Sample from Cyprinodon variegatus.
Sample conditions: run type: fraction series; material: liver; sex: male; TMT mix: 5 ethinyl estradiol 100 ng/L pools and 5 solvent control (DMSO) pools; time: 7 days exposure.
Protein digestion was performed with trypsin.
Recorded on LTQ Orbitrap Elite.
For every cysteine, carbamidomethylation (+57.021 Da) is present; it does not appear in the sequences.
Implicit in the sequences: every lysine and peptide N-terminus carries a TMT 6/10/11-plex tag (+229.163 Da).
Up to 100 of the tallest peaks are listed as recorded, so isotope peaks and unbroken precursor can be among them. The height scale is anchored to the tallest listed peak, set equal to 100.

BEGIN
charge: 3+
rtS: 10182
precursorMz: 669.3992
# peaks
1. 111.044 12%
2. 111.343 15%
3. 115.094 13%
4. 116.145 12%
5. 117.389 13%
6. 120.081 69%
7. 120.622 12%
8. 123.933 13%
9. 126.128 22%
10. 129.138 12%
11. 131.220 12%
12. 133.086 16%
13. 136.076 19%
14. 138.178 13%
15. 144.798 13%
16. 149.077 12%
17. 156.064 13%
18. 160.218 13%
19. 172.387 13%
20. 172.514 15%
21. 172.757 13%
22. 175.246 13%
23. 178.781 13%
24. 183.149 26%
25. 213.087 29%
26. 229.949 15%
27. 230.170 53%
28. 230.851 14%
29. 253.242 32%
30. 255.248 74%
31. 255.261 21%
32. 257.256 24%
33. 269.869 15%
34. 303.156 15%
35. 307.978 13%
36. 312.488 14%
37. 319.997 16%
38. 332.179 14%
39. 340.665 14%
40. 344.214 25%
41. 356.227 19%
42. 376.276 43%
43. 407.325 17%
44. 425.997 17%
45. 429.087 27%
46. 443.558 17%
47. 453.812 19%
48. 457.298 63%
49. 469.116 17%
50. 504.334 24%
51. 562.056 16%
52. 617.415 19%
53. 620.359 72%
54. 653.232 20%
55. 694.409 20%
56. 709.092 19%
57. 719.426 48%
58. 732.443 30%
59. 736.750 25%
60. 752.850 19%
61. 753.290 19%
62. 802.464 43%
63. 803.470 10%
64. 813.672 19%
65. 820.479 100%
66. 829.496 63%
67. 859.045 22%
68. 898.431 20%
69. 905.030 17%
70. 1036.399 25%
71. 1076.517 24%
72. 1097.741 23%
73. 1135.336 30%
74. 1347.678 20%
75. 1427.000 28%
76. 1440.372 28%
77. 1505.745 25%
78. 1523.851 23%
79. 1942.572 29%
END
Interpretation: NLYVTFPIPDLQK
Chance of being right: 99%
Alternatives: none in contention
PTMs: only the fixed ones
Molecular formula: C90[13C]8H154N18[15N]2O24
Calculated monoisotopic mass: 2005.1654 Da
Precursor mass error: +5.2 ppm
Matched intensity: 38%
Cleavages seen: 10 of 12
Source protein: Insulin-degrading enzyme (A0A3Q2FJJ0)
Protein's organism: Cyprinodon variegatus
Neutral mass: 2005.176 Da
Residues whose order the peaks leave open: F6-I8
Labelled peaks: 120.081 = imm F | 126.128 = tag reporter | 129.138 = tag reporter | 136.076 = imm Y | 230.170 = whole tag | 344.214 = b1 | 376.276 = y1 | 457.298 = b2 | 504.334 = y2 | 617.415 = y3 | 620.359 = b3 | 719.426 = b4 | 732.443 = y4 | 802.464 = b5-H2O | 803.470 = b5-H2O M+1 | 820.479 = b5 | 829.496 = y5